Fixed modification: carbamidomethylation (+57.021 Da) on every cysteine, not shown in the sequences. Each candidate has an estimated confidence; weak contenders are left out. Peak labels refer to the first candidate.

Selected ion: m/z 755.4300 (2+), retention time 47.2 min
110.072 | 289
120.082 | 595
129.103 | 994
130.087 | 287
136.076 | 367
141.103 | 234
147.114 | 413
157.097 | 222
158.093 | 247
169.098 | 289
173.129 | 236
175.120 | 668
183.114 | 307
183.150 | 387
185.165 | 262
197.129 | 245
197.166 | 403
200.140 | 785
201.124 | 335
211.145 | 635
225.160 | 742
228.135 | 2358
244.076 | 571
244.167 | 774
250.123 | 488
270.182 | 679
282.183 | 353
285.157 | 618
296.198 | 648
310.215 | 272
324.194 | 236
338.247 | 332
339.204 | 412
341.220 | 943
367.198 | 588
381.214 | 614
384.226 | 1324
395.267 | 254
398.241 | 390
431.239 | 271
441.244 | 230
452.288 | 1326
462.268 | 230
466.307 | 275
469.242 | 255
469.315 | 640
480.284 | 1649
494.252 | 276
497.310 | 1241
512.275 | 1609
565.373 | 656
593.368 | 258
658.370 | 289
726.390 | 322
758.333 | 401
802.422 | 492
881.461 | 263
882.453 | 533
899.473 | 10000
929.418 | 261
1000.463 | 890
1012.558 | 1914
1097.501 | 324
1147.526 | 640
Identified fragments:
y1 +R 175.120
y4 +AGQ 431.239
y7 +GGI 658.370
y9 +GS 802.422
y10 +P 899.473
y11 +I 1012.558
b2 +GV 157.097
b3 +I 270.182
b4 +N 384.226
b5 +I 497.310
y1-NH3 158.093
y10-H2O 881.461
y10-NH3 882.453
b4-NH3 367.198
b5-NH3 480.284
b6-NH3 593.368
a2 129.103
a5 469.315
int IP-CO 183.150
int IN-CO 200.140
int IP 211.145
int IN 228.135
int INI 341.220
int PGSGGI 469.242
First choice: GVINIIPGSGGIAGQR as its M+1 isotope (prob. 90%)
Molecular formula: C65H113N21O20
Calculated monoisotopic mass: 1507.8471 Da
Cleavages seen: 9 of 15
Protein match: Mitochondrial 10-formyltetrahydrofolate dehydrogenase (ALDH1L2, Q3SY69)
Species: Homo sapiens
Residues the ladder does not order: G1-V2, G8-S9, G10-I12, A13-Q15

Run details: The material is from Homo sapiens. The digest was prepared with trypsin. Tandem mass spectra were obtained by HCD.